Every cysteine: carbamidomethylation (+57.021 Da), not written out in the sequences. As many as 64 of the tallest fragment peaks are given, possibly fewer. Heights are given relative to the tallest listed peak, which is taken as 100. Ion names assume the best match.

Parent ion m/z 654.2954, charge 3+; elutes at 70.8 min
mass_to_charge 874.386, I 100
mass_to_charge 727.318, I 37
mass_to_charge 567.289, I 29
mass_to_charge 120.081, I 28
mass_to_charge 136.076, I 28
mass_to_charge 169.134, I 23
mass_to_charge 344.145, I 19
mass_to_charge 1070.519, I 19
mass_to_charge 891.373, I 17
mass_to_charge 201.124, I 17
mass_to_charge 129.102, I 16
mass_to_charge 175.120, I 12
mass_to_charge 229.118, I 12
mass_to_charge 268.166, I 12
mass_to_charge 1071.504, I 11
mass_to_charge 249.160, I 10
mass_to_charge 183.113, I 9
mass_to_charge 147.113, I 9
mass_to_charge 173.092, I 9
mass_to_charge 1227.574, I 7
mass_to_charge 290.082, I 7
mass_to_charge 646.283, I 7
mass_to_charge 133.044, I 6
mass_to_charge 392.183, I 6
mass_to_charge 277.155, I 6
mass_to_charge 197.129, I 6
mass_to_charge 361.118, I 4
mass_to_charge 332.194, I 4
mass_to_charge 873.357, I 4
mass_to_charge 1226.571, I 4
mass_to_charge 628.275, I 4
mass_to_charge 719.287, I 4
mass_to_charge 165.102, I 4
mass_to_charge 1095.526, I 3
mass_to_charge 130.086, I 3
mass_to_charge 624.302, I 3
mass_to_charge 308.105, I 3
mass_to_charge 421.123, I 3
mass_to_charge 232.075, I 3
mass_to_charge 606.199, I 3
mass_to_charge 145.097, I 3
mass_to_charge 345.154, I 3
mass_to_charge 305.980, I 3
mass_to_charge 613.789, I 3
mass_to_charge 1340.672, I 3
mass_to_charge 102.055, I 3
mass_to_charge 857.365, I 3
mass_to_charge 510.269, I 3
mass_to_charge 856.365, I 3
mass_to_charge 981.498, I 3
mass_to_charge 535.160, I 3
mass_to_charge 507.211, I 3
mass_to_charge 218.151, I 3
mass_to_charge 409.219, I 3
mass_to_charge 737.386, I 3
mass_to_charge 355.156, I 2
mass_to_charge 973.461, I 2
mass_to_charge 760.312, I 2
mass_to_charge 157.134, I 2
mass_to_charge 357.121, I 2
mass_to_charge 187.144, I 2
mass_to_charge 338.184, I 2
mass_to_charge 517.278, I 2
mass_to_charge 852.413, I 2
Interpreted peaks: 175.12 = y(1) +R, 338.18 = y(2) +Y, 409.22 = y(3) +A, 510.27 = y(4) +T, 567.29 = y(5) +G, 727.32 = y(6) +C, 874.39 = y(7) +F, 973.46 = y(8) +V, 1070.52 = y(9) +P, 173.09 = b(2) +AT, 646.28 = b(6), 891.37 = b(8) +MN, 355.16 = y(6)-H2O²⁺, 857.37 = y(7)-NH3, 268.17 = b(3)-H2O, 628.28 = b(6)-H2O, 873.36 = b(8)-H2O, 145.10 = a(2), 169.13 = PV-CO internal, 197.13 = PV internal, 232.08 = AC internal, 290.08 = CE internal, 308.11 = FC internal, 361.12 = ACE internal, 421.12 = CEM internal, 102.06 = immonium E, 120.08 = immonium F, 133.04 = immonium C(cam), 136.08 = immonium Y
Rank 1: ATIACEMNPVFCGTAYR
P(correct): 0.99
Modifications: only the fixed ones
Monoisotopic mass: 1959.8641 Da
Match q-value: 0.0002
Source protein: Elongation factor G (fusA, Q18CF4)
Location: 247-263
Looks chimeric with: LDDLYIMDKDIYENAK, 3+, precursor 653.65. Ions: 147.11 = y(1), 218.15 = y(2), 229.12 = b(2), 332.19 = y(3), 344.15 = b(3), 624.30 = y(5), 737.39 = y(6), 852.41 = y(7), 1226.57 = y(10)

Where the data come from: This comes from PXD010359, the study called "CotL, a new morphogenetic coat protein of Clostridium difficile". In terms of species, the sample is from Clostridioides difficile 630. The sample: strain: 630; material: spores; extract: total spore proteins, urea 8 M. Cleavage enzyme: trypsin. Mass spectrometer: Q Exactive HF. Fragmentation method: HCD.